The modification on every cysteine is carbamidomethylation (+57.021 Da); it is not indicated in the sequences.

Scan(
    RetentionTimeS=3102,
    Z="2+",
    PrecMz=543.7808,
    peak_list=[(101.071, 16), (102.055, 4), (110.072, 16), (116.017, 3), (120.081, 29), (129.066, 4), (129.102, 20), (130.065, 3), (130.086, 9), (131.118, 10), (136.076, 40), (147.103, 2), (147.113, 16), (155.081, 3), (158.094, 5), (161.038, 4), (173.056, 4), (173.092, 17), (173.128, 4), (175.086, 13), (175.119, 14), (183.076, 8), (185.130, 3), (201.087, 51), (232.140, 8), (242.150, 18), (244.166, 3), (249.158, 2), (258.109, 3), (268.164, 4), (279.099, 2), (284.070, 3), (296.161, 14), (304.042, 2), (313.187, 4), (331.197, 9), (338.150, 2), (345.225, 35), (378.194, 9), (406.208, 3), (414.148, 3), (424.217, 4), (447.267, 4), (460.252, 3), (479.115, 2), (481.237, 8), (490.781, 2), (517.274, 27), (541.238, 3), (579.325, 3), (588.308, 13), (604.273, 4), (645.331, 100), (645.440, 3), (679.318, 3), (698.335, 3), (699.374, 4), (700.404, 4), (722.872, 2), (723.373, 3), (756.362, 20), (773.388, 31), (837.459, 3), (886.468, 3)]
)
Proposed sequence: EALQGAGDLGR [99%]
Calculated mass: 1085.5465 Da
Mass error: +0.5 ppm
Explained intensity: 62%
Cleavages seen: 9 of 10
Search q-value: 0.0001
Protein's organism: Macaca mulatta
Peak assignments: y1 at 175.119 | y2 at 232.140 | y3 at 345.225 | y4 at 460.252 | y5 at 517.274 | y6 at 588.308 | y7 at 645.331 | y8 at 773.388 | y9 at 886.468 | b2 at 201.087 | y1-NH3 at 158.094 | y8-NH3 at 756.362 | y8-H2O^2 at 378.194 | b2-H2O at 183.076 | b3-H2O at 296.161 | b4-H2O at 424.217 | b5-H2O at 481.237 | a1 at 102.055 | a2 at 173.092 | GA internal at 129.066 | GD internal at 173.056 | AL internal at 185.130 | LQ internal at 242.150 | ALQ internal at 313.187 | Imm-Q at 101.071

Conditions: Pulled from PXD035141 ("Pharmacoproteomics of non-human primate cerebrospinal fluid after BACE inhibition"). The sample was taken from Macaca mulatta. Peptides were generated by digestion with trypsin. Instrument used: Q Exactive. Fragmentation used: HCD.